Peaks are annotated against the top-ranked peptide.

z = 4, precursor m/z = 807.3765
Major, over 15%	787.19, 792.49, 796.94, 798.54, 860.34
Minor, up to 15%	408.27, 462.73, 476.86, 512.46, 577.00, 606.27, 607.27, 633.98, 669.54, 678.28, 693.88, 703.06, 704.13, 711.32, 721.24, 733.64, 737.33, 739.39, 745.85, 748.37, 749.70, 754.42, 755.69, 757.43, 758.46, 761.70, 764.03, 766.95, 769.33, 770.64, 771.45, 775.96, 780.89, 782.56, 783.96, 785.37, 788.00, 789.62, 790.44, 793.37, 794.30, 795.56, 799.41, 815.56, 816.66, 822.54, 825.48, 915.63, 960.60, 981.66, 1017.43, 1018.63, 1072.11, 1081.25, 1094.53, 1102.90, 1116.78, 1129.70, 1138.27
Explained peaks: 606.27 [y6]; 607.27 [y6+i]; 678.28 [b4]; 749.70 [b12²⁺]; 815.56 [b5]
Proposed sequence: (tmtpro)-QSGTHHAEN(deam)SSGGQAASSHEQARSSAGER
Posterior probability: 0.40
Next best: (tmtpro)-QSGTHHAENSSGGQAASSHEQ(deam)ARSSAGER - 0.20; (tmtpro)-QSGTHHAENSSGGQ(deam)AASSHEQARSSAGER - 0.05; another sequence or form - 0.35
Same sequence; the site is what is uncertain.
Precursor neutral mass: 3225.477 Da

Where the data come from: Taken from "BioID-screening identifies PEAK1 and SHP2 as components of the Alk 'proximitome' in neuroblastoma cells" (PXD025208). Source organism: Homo sapiens. Recorded for this sample: strain: neuroblastoma cell line expressing inducible ALK-BirA*; material: cells; extract: streptavidin pull-down of biotinylated proteins. Digestion protease: trypsin. Run on Orbitrap Fusion Lumos, fragmented with CID. Fragment m/z values are accurate only to about 0.5.